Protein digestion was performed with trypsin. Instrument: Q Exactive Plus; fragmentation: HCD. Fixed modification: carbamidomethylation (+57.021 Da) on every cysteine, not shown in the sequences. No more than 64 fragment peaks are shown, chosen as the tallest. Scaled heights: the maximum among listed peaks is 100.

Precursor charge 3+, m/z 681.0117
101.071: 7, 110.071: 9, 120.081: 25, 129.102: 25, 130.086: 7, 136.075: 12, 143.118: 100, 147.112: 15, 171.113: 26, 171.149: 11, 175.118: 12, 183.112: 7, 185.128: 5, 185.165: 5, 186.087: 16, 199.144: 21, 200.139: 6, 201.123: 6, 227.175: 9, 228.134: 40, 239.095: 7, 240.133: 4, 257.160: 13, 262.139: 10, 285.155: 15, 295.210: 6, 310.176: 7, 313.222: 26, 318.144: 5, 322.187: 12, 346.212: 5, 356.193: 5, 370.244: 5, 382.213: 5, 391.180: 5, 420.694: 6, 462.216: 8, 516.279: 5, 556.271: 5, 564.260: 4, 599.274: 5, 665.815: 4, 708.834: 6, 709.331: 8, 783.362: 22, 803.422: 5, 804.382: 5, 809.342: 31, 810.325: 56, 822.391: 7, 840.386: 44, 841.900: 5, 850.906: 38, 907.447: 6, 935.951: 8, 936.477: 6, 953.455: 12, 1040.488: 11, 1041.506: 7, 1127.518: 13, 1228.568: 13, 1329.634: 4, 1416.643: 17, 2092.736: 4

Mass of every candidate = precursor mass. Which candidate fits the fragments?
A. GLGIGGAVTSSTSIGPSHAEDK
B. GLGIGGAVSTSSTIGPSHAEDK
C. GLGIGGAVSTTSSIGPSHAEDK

GLGIGGAVSTTSSIGPSHAEDK (C).

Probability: 99%
Marked peaks:
143.12,a2
840.39,y8
228.13,b3
850.91,y18^2+
171.11,b2
129.10,y1-H2O
783.36,y7
1416.64,y14
186.09,internal GGA
147.11,y1
285.16,internal GIGG
1127.52,y11
1228.57,y12
953.46,y9
1040.49,y10
262.14,y2
110.07,imm H
709.33,y14^2+ 13C
935.95,y20^2+
462.22,y4
183.11,internal SI-H2O
822.39,y17^2+
130.09,y1-NH3
200.14,a3
708.83,y14^2+
907.45,y19^2+
201.12,internal SI
420.69,y8^2+
841.90,y18-H2O^2+
391.18,y3
599.27,y5
1329.63,y13
564.26,y11^2+